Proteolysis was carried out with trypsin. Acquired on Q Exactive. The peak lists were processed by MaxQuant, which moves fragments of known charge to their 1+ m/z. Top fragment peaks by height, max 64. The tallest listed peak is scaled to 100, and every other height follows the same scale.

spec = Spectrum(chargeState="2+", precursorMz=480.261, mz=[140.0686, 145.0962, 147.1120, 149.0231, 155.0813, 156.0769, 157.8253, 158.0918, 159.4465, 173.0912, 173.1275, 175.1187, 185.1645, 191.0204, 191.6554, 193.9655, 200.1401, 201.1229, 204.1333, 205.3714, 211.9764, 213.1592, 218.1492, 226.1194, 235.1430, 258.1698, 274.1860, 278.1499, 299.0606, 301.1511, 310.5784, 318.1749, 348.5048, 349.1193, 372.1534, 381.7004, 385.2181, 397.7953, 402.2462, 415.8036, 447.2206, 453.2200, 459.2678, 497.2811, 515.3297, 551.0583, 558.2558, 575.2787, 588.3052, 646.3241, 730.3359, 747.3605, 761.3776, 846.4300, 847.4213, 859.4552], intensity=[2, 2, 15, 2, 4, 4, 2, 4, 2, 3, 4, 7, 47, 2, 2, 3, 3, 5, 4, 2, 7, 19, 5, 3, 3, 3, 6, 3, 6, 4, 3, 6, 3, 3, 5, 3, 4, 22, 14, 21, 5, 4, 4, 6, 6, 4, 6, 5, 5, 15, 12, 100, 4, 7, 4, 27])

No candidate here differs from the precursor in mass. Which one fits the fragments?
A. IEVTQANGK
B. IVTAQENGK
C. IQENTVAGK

Final answer: B, IVTAQENGK. b and y ions matched: 4 for A, 9 for B and 3 for C.

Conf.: 99%
Ions assigned: 145.0962 = int. TA-CO, 147.1120 = y1, 155.0813 = int. TA-H2O, 173.0912 = int. TA, 173.1275 = int. VT-CO, 185.1645 = a2, 201.1229 = int. VT, 204.1333 = y2, 213.1592 = b2, 301.1511 = y3-NH3, 318.1749 = y3, 372.1534 = int. QEN, 447.2206 = y4, 558.2558 = y5-NH3, 575.2787 = y5, 646.3241 = y6, 730.3359 = y7-NH3, 747.3605 = y7, 846.4300 = y8